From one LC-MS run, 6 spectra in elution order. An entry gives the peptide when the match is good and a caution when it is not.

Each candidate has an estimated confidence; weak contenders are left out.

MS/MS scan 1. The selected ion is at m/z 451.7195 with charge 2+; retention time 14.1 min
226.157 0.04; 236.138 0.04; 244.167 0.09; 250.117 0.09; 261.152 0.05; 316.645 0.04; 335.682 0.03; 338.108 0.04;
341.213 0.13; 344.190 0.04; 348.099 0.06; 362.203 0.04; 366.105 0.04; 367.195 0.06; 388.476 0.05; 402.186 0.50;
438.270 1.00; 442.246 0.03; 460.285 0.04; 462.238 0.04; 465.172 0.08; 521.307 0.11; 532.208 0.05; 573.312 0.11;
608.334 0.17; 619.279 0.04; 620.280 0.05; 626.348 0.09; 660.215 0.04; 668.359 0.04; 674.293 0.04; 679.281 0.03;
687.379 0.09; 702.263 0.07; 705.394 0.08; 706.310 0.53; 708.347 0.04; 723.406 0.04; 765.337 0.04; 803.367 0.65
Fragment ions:
244.17	y2+
261.15	y5-H3PO4++
341.21	y3+
366.11	int(PST(+79.97))
367.20	b4-H3PO4+
402.19	y7++
438.27	y4+
465.17	b4+
521.31	y5-H3PO4+
608.33	y6-H3PO4+
619.28	y5+
705.39	y7-H3PO4+
706.31	y6+
803.37	y7+
Best hit: VPST(+79.97)PPPK
How sure: confident
Not ruled out: none close
Source protein: Splicing factor, arginine/serine-rich 19 (SCAF1, Q9H7N4)

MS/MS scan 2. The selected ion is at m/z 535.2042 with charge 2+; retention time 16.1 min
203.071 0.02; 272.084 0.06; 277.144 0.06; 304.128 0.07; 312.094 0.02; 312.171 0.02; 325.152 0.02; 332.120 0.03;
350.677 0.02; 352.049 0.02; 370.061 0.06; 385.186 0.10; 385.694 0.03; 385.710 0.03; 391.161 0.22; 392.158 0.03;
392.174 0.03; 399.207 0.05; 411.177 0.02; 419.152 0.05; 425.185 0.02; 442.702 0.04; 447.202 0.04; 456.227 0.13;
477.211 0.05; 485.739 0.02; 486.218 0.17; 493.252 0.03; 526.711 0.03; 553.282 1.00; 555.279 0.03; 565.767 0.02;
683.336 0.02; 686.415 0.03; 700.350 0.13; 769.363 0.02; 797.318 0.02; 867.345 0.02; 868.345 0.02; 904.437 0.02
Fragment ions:
272.08	b3-H3PO4+
277.14	y5++
312.17	y2+
350.68	y6++
352.05	b3-H2O+
370.06	b3+
385.19	y7-H3PO4++
399.21	y3+
419.15	b4-H3PO4+
442.70	y8-H3PO4++
456.23	y4+
486.22	parent-H3PO4++
553.28	y5+
700.35	y6+
769.36	y7-H3PO4+
797.32	b8-H3PO4+
867.35	y7+
Best hit: SDS(+79.97)FPGSHR
How sure: confident
Not ruled out: none close
Source protein: Rho guanine nucleotide exchange factor 5 (ARHGEF5, Q12774)

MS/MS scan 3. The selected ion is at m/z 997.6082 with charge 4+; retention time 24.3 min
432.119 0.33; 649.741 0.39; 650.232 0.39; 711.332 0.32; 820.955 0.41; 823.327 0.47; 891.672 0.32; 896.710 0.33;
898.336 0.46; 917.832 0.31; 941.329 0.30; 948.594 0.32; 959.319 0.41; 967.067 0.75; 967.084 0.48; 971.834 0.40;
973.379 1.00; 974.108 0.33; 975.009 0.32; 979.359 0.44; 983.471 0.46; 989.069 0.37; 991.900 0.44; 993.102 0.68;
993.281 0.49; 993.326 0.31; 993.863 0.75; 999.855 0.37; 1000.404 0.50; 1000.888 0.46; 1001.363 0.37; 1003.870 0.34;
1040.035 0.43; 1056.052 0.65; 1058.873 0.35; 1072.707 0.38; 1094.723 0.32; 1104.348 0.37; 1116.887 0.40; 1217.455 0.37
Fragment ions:
823.33	y6+
993.10	parent-H2O++++
1217.46	b19++
Best hit: EKQEEEVDY(+79.97)ESEEEEEREGEENDDEDM(+15.99)QEER
How sure: tentative
Not ruled out: none close

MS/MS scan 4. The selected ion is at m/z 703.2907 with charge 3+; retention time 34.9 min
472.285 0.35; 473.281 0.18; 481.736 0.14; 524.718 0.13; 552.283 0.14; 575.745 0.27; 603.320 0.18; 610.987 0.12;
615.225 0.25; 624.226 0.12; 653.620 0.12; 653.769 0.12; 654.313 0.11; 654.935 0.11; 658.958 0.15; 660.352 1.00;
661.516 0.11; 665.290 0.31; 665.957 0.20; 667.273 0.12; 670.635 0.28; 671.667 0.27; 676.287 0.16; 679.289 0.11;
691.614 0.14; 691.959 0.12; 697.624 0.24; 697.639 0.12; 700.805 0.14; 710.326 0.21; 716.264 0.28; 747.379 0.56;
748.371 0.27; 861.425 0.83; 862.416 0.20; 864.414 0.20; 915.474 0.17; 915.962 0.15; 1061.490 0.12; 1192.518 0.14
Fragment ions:
472.29	y4+
481.74	y9++
524.72	b10-H3PO4++
603.32	y5+
615.23	b11-H2O++
624.23	b11++
660.35	y6+
670.64	parent-H3PO4+++
697.62	parent-NH3+++
700.81	y13-NH3++
716.26	b13-NH3++
747.38	y7+
861.43	y8+
1192.52	y11+
Best hit: EHSGLS(+79.97)PQDDTNSGMSIPR
How sure: leaning
Not ruled out: EHS(+79.97)GLSPQDDTNSGMSIPR (doubtful)
Too few site-determining ions to place the modification firmly.
Source protein: Nuclear receptor coactivator 1 (NCOA1, Q15788)

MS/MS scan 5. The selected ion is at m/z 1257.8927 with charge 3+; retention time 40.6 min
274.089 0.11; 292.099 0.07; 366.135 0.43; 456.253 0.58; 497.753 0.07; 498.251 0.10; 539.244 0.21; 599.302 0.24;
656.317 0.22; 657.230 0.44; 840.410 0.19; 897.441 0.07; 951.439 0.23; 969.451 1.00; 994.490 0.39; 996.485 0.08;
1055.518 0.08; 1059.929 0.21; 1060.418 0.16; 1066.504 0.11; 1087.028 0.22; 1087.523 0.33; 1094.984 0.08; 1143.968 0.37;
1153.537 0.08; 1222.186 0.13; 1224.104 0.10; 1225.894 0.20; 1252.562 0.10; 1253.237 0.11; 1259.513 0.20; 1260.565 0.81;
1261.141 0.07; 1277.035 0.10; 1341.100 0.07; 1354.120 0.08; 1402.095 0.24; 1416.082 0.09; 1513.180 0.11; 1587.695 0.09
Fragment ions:
456.25	y4+
497.75	y10++
539.24	int(PAGPSE)
599.30	b6+
656.32	b7+
840.41	b9+
897.44	y9+
951.44	b10-H2O+
969.45	b10+
994.49	y10+
1059.93	y20++
1066.50	b11+
1094.98	y22-H3PO4++
1143.97	y22++
1252.56	y12+
1402.10	y28++
Best hit: TLSEPAGPSEPPGPPAPAGPAS(+79.97)DTEEEEPGPEGTPPSR
How sure: tentative
Not ruled out: TLSEPAGPSEPPGPPAPAGPASDT(+79.97)EEEEPGPEGTPPSR (tentative)
Too few site-determining ions to place the modification firmly.
Source protein: Caskin-2 (CASKIN2, Q8WXE0)

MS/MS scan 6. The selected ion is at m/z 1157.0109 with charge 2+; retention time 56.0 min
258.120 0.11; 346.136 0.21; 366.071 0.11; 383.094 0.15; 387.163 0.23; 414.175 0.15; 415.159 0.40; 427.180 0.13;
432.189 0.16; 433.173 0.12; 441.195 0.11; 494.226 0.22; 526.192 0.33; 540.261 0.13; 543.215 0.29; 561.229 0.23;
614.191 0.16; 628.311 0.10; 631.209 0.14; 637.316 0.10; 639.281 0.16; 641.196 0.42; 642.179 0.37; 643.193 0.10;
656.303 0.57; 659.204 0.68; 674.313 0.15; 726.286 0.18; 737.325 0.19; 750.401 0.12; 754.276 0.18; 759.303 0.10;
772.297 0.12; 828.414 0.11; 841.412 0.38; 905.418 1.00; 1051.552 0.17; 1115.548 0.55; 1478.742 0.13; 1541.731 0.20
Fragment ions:
366.07	b3-NH3+
383.09	b3+
427.18	int(PDDV)
432.19	b4-H3PO4+
441.20	int(IPDD)
494.23	y4+
561.23	b5-H3PO4+
631.21	a5+
637.32	int(PDDVPL)
641.20	b5-H2O+
642.18	b5-NH3+
659.20	b5+
674.31	b6-H3PO4+
737.33	y6+
754.28	b6-H2O+
772.30	b6+
841.41	y8-CH4SO+
905.42	y8+
1051.55	y10-CH4SO+
1115.55	y10+
1541.73	y14+
Best hit: QSS(+79.97)FEIPDDVPLPAGWEM(+15.99)AK
How sure: tentative
Not ruled out: QS(+79.97)SFEIPDDVPLPAGWEM(+15.99)AK (tentative)
Too few site-determining ions to place the modification firmly.
Source protein: Transcriptional coactivator YAP1 (YAP1, P46937)

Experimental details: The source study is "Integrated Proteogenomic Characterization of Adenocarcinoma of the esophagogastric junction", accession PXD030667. The biological material was derived from Homo sapiens. Tissue ground in liquid nitrogen, Triton X-100 lysis, TCA precipitation, trypsin digestion; IMAC phosphopeptide enrichment for phosphoproteome; nanoElute nanoLC on 25 cm C18 column, timsTOF Pro in PASEF mode. The digest was prepared with trypsin.